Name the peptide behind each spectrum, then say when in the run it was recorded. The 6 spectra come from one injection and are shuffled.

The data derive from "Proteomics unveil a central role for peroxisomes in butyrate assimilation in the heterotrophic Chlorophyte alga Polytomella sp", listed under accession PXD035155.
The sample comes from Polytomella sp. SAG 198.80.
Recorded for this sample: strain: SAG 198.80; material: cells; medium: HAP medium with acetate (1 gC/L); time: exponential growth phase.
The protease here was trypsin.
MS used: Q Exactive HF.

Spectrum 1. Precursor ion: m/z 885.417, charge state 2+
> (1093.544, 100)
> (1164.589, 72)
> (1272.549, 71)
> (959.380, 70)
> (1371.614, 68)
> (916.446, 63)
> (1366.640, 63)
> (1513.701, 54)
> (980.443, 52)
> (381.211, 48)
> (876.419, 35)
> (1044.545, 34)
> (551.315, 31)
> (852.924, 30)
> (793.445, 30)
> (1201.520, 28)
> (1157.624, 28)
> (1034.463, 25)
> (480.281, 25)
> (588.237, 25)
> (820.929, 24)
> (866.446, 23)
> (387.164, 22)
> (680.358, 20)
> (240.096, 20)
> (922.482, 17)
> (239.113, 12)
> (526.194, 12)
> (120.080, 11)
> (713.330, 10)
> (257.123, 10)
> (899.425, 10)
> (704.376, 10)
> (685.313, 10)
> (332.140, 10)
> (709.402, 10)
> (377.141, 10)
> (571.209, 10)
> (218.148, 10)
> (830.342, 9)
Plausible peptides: {"QQFSDAGNELEAVYAK": "very strong"}
Assignments: 120.080 [immonium F] | 218.148 [y2] | 239.113 [b2-H2O] | 240.096 [b2-NH3] | 257.123 [b2] | 381.211 [y3] | 387.164 [b3-NH3] | 480.281 [y4] | 551.315 [y5] | 588.237 [b5-H2O] | 680.358 [y6] | 793.445 [y7] | 830.342 [b8-H2O] | 922.482 [y8] | 959.380 [b9-H2O] | 1093.544 [y10] | 1164.589 [y11] | 1272.549 [b12-H2O] | 1366.640 [y13] | 1371.614 [b13-H2O] | 1513.701 [y14]
Recorded at 30.2 min

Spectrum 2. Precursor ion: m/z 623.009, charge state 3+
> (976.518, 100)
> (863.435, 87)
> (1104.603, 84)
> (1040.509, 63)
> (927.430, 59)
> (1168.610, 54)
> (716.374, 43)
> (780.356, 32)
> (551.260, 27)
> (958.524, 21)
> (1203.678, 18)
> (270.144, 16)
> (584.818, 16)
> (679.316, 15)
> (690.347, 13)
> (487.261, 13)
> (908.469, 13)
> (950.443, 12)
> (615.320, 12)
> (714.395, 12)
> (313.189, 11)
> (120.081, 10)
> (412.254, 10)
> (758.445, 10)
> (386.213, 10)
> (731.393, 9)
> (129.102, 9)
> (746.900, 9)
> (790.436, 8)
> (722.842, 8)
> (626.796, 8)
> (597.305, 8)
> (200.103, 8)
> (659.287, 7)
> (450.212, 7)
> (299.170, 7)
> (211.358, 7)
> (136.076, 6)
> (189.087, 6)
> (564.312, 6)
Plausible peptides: {"STVAQLVKLFTQTGAM[Oxidation]R": "very strong"}
Assignments: 120.081 [immonium F] | 189.087 [b2] | 270.144 [b3-H2O] | 299.170 [int VAQ] | 386.213 [y4-CH4SO] | 412.254 [int VAQL] | 450.212 [y4] | 487.261 [y5-CH4SO] | 551.260 [y5] | 584.818 [y10 2+] | 615.320 [y6-CH4SO] | 679.316 [y6] | 780.356 [y7] | 790.436 [y14 2+] | 863.435 [y8-CH4SO] | 927.430 [y8] | 976.518 [y9-CH4SO] | 1040.509 [y9] | 1168.610 [y10] | 1203.678 [y11-CH4SO]
Recorded at 51.1 min

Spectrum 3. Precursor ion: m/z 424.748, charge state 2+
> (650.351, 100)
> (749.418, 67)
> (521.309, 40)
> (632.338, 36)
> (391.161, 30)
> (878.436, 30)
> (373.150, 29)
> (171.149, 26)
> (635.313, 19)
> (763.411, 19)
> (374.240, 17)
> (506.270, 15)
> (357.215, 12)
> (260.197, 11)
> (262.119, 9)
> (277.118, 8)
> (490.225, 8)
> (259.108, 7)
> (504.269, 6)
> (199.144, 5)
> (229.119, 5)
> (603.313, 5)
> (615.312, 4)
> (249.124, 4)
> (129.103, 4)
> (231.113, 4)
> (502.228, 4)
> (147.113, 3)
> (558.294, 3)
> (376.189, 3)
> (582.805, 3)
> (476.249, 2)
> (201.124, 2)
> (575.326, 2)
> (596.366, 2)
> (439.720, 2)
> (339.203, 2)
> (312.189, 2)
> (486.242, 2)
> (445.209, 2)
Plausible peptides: {"VVEFNLK": "very strong"}
Assignments: 129.103 [y1-H2O] | 147.113 [y1] | 171.149 [a2] | 199.144 [b2] | 201.124 [int VE-CO] | 229.119 [int VE] | 249.124 [int EF-CO] | 259.108 [int EF-H2O] | 260.197 [y2] | 262.119 [int FN] | 277.118 [int EF] | 357.215 [y3-NH3] | 373.150 [int EFN-H2O] | 374.240 [y3] | 376.189 [int VEF] | 391.161 [int EFN] | 521.309 [y4] | 632.338 [y5-H2O] | 650.351 [y5] | 749.418 [y6]
Recorded at 22.7 min

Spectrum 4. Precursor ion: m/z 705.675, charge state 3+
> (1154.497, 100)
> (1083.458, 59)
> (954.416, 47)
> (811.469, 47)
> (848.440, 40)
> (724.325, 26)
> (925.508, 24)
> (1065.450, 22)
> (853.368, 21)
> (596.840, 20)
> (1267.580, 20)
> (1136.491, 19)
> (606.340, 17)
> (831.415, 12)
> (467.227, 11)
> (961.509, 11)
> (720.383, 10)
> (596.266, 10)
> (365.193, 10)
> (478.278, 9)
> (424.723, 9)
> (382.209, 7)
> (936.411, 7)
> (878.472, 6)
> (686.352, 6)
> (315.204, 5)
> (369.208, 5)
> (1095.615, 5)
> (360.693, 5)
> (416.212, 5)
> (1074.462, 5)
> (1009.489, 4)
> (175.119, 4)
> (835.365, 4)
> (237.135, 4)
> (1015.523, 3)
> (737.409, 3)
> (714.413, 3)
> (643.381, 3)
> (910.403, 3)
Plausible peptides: {"VHQIQNQLAETEQEYER": "very strong"}
Assignments: 175.119 [y1] | 237.135 [b2] | 360.693 [b6 2+] | 365.193 [b3] | 416.212 [b7-NH3 2+] | 424.723 [b7 2+] | 467.227 [y3] | 478.278 [b4] | 596.266 [y4] | 606.340 [b5] | 720.383 [b6] | 724.325 [y5] | 831.415 [b7-NH3] | 835.365 [y6-H2O] | 848.440 [b7] | 853.368 [y6] | 936.411 [y7-H2O] | 954.416 [y7] | 1015.523 [b9-NH3] | 1065.450 [y8-H2O] | 1083.458 [y8] | 1136.491 [y9-H2O] | 1154.497 [y9] | 1267.580 [y10]
Recorded at 19.2 min

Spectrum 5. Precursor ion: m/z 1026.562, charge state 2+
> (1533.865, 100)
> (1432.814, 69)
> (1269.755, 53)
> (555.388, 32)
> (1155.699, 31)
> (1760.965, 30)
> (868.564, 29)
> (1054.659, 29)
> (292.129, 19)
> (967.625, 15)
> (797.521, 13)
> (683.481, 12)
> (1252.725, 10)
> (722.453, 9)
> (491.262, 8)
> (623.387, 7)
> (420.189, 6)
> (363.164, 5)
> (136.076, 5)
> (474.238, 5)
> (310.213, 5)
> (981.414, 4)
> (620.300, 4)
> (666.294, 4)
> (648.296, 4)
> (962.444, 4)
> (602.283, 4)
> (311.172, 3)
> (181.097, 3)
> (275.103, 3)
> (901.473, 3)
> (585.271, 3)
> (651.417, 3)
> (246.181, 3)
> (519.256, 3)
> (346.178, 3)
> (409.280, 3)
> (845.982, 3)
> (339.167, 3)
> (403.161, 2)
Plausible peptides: {"YQAGVTYNTSVANKPLVVK": "very strong"}
Assignments: 136.076 [immonium Y] | 246.181 [y2] | 275.103 [b2-NH3] | 292.129 [b2] | 310.213 [int PLV] | 363.164 [b3] | 403.161 [b4-NH3] | 409.280 [int PLVV] | 420.189 [b4] | 491.262 [a5] | 519.256 [b5] | 555.388 [y5] | 620.300 [b6] | 683.481 [y6] | 797.521 [y7] | 868.564 [y8] | 967.625 [y9] | 1054.659 [y10] | 1155.699 [y11] | 1252.725 [y12-NH3] | 1269.755 [y12] | 1432.814 [y13] | 1533.865 [y14]
Recorded at 19.4 min

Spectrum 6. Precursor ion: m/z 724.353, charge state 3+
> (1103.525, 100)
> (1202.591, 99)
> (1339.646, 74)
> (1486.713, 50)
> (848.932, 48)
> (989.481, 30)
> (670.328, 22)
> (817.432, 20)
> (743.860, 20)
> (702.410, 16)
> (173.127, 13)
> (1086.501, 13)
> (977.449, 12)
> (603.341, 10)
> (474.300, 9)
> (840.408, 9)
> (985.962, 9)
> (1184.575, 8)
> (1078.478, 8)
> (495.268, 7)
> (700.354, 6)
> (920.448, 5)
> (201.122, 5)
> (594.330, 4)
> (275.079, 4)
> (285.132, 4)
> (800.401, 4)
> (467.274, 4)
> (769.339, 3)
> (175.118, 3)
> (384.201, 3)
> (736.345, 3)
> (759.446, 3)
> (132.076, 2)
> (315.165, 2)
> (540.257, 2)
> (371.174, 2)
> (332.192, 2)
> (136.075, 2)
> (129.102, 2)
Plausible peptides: {"SLNC[Carbamidomethyl]PIFHVNGDDVESVIR": "very strong"}
Assignments: 173.127 [a2] | 175.118 [y1] | 201.122 [b2] | 275.079 [int NC[Carbamidomethyl]] | 285.132 [int FH] | 315.165 [b3] | 371.174 [int C[Carbamidomethyl]PI] | 384.201 [int FHV] | 474.300 [y4] | 495.268 [int PIFH] | 603.341 [y5] | 670.328 [y12 2+] | 702.410 [y6] | 743.860 [y13 2+] | 800.401 [y14 2+] | 817.432 [y7] | 840.408 [y15-NH3 2+] | 848.932 [y15 2+] | 977.449 [y17-NH3 2+] | 985.962 [y17 2+] | 989.481 [y9] | 1086.501 [y10-NH3] | 1103.525 [y10] | 1184.575 [y11-H2O] | 1202.591 [y11] | 1339.646 [y12] | 1486.713 [y13]
Recorded at 38.5 min